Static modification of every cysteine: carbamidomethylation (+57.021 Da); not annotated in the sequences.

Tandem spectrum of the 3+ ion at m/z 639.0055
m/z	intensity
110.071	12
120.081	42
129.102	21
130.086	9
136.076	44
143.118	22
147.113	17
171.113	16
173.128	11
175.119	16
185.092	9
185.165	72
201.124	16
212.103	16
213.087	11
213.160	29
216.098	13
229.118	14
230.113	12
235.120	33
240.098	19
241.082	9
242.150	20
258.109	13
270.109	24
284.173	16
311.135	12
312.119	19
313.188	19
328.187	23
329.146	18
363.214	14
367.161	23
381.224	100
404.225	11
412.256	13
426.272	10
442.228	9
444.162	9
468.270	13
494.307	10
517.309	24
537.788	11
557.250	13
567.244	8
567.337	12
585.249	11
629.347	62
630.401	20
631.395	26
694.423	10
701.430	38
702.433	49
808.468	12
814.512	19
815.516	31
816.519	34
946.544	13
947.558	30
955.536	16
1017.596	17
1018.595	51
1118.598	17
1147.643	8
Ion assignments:
ion	m/z
y(1)+	147.113
y(2)+	284.173
y(3)+	381.224
y(4)+	494.307
y(6)+	694.423
y(7)+	808.468
y(8)+	955.536
y(9)+	1118.598
b(2)+	213.160
b(3)+	328.187
y(1)-H2O+	129.102
y(1)-NH3+	130.086
y(3)-H2O+	363.214
a(2)+	185.165
internal DPG	270.109
immonium H	110.071
immonium F	120.081
immonium Y	136.076
Best match: VLDPGDSLYFNSLIPHK, probability 0.99
Precursor mass error: +3.1 ppm | Matched intensity: 36% | Protein: Cupin domain-containing protein (GQ588_08050, A0A857DKB2) | Location: 149-165 | Measured neutral mass: 1913.995 Da

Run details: The material is from Dehalobacter restrictus. enzyme=trypsin. The peptide ions were fragmented by HCD; the mass spectrometer was Orbitrap Exploris 480.